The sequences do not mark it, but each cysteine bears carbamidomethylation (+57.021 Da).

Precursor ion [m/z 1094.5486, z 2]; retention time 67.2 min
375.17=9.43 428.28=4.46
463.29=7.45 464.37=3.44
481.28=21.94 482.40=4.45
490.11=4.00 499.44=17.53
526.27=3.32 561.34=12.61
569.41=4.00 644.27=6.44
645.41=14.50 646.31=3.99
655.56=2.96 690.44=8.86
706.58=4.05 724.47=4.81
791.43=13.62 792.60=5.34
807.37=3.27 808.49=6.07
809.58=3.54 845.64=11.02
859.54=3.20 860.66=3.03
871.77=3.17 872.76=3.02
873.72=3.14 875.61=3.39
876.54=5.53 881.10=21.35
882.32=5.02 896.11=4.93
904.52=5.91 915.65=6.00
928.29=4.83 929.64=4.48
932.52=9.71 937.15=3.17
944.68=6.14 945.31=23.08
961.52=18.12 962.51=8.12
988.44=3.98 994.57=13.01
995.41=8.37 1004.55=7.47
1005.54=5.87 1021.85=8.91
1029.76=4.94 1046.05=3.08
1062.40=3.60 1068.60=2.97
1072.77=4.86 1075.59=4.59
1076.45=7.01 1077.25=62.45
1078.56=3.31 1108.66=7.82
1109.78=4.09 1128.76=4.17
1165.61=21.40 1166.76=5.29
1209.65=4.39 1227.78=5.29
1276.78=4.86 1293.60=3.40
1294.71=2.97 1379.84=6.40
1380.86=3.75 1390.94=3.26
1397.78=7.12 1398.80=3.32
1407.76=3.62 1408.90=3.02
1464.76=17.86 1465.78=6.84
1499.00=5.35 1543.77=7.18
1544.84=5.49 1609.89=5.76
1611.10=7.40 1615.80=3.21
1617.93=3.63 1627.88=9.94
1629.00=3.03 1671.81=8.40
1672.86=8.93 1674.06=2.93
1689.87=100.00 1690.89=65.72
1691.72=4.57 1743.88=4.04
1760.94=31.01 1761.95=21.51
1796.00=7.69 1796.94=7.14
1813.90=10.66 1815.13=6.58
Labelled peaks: 375.17: y3 | 561.34: y5 | 690.44: y6 | 791.43: y7 | 904.52: y8 | 961.52: y9 | 1108.66: y10 | 1165.61: y11 | 1293.60: y12 | 1407.76: y13 | 1464.76: y14 | 1689.87: y16 | 845.64: y16 2+ | 1760.94: y17 | 881.10: y17 2+ | 945.31: y18 2+ | 994.57: y19 2+ | 428.28: b4 | 499.44: b5 | 724.47: b7 | 1227.78: b12 | 1397.78: b14 | 1627.88: b16 | 1813.90: b18 | 1671.81: y16-H2O | 1743.88: y17-NH3 | 481.28: b5-H2O | 706.58: b7-H2O | 1209.65: b12-H2O | 1379.84: b14-H2O | 1609.89: b16-H2O | 1796.00: b18-H2O | 792.60: y7 isotope | 962.51: y9 isotope | 1109.78: y10 isotope | 1166.76: y11 isotope | 1294.71: y12 isotope | 1398.80: b14 isotope | 1408.90: y13 isotope | 1465.78: y14 isotope | 1629.00: b16 isotope | 1690.89: y16 isotope | 1761.95: y17 isotope
Interpretation: EAVKAPQGNQGFGLTEADLDK
Posterior probability: 99%
Modified residues: none; Molecular formula: C94H150N26O34; Precursor mass error: +0.9 ppm; Explained intensity: 62%; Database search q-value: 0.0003; Protein: Aconitate hydratase (HNR31_003237, A0A7V9Z9G2); Residues: 398-418; Protein's organism: Thermaerobacillus caldiproteolyticus; Residues whose order the peaks leave open: E1-A2, P6-Q7, A17-D18, L19-K21

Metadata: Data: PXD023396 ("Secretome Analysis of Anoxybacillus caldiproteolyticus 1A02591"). The sample was taken from Thermaerobacillus caldiproteolyticus. Culture supernatant after 12 h at 55°C in casein medium; proteins precipitated with TCA/acetone, denatured in guanidine-HCl, reduced, alkylated, trypsin digested, ZipTip C18 desalted; LC-MS/MS on LTQ Orbitrap Elite. Sample details: strain: 1A02591; material: culture supernatant (secretome); medium: casein medium (0.3% casein, 0.2% yeast extract, artificial seawater, pH 7.5); time: 12 h growth at 55°C; extract: TCA/acetone precipitated proteins, trypsin digest; genome: JAEILW000000000. Proteins were cut into peptides with trypsin. Instrument: LTQ Orbitrap Elite; fragmentation: CID. Fragment masses are of low resolution, good to about 0.5 m/z.